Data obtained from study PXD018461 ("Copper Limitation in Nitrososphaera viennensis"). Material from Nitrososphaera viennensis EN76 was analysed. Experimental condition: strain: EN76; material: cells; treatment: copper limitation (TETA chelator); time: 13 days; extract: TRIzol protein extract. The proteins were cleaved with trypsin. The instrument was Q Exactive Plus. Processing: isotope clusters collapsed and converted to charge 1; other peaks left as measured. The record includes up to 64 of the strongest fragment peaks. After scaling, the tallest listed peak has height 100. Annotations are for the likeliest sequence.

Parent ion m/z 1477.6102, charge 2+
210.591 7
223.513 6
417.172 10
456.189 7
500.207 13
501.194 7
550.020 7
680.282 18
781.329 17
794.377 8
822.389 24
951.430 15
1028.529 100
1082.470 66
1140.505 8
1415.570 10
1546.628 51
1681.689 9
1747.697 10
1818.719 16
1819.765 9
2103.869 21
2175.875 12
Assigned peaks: 680.28 is y8 | 781.33 is y9 +T | 822.39 is b7 | 951.43 is b8 +E | 1082.47 is b9 +M
Best candidate: AWLNEHAEMGGSMMGGSAGNNATSGGNTTSG
Estimated confidence: toss-up
Also possible: none close
Precursor neutral mass: 2953.206 Da